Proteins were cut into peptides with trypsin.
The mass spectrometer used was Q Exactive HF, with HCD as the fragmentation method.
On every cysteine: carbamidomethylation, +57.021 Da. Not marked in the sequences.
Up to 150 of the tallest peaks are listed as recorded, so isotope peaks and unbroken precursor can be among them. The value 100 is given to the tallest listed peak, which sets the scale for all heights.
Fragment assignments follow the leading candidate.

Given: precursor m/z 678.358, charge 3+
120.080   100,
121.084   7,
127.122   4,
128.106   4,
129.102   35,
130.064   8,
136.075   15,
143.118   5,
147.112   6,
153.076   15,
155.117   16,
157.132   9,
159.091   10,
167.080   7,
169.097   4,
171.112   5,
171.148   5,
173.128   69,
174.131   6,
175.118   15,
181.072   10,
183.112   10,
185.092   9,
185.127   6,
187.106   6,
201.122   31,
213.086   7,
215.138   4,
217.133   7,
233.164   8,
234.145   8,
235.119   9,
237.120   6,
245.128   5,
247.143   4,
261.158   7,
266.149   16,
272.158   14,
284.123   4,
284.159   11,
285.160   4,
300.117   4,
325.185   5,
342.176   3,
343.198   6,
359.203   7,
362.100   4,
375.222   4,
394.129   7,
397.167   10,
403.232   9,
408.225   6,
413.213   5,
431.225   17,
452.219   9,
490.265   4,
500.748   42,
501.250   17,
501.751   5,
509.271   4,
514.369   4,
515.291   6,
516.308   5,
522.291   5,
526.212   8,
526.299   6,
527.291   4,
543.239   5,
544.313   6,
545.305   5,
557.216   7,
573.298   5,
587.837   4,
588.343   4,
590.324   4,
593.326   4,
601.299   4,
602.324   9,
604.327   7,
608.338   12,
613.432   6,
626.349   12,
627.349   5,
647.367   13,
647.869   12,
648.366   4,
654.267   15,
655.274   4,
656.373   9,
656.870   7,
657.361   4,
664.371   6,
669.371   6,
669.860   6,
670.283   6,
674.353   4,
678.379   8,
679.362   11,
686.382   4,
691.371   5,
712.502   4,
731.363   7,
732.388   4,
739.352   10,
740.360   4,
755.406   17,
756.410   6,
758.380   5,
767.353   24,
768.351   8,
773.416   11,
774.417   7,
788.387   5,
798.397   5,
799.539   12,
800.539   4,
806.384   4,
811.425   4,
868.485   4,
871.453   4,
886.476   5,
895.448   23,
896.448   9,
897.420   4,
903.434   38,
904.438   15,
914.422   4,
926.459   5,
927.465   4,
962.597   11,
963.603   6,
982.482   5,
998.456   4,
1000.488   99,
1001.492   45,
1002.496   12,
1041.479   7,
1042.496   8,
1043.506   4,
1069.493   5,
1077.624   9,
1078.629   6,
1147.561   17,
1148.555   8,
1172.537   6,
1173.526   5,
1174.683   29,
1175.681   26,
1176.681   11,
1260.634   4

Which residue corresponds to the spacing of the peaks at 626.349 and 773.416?
The observed gap, 147.067, agrees with the residue mass of phenylalanine (F), 147.068.

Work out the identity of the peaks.
234.145 -> y2; 604.327 -> y5; 806.384 -> y7; 903.434 -> y8; 452.219 -> y8++; 1000.488 -> y9; 500.748 -> y9++; 1147.561 -> y10; 1260.634 -> y11; 201.122 -> b2; 272.158 -> b3; 343.198 -> b4; 626.349 -> b7; 773.416 -> b8; 788.387 -> y7-H2O; 982.482 -> y9-H2O; 183.112 -> b2-H2O; 325.185 -> b4-H2O; 509.271 -> b6-H2O; 608.338 -> b7-H2O; 755.406 -> b8-H2O; 868.485 -> b9-H2O; 173.128 -> a2; 143.118 -> int. VA-CO; 167.080 -> int. PS-H2O; 169.097 -> int. AP; 171.112 -> int. VA; 185.092 -> int. PS; 187.106 -> int. SV; 217.133 -> int. FP-CO; 233.164 -> int. FI-CO; 245.128 -> int. FP; 247.143 -> int. VF; 261.158 -> int. FI; 266.149 -> int. PSV-H2O; 284.159 -> int. PSV; 300.117 -> int. PSD; 397.167 -> int. PPSD; 408.225 -> int. FIF; 431.225 -> int. PSVF; 526.212 -> int. PPSDE; 544.313 -> int. PSVFI; 557.216 -> int. PSDEQ; 654.267 -> int. PPSDEQ; 120.080 -> immonium F; 121.084 -> immonium F isotope; 174.131 -> a2 isotope; 285.160 -> int. PSV isotope; 501.250 -> y9++ isotope; 501.751 -> y9++ 2nd isotope; 627.349 -> b7 isotope; 655.274 -> int. PPSDEQ isotope; 756.410 -> b8-H2O isotope; 774.417 -> b8 isotope; 904.438 -> y8 isotope; 1001.492 -> y9 isotope; 1002.496 -> y9 2nd isotope; 1148.555 -> y10 isotope

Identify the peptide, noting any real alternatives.
TVAAPSVFIFPPSDEQLKS
Chance of being right: 99%

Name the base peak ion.
At m/z 120.080: immonium F, corresponding to the immonium ion of phenylalanine.

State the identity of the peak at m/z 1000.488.
It is y9 at m/z 1000.488: the last 9 residues (PPSDEQLKS), charge 1+.

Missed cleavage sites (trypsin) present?
It contains 1, located after K18.

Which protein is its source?
Immunoglobulin kappa constant (IGKC, P01834), residues 2 to 20; it is shared, with other genes numbering 1.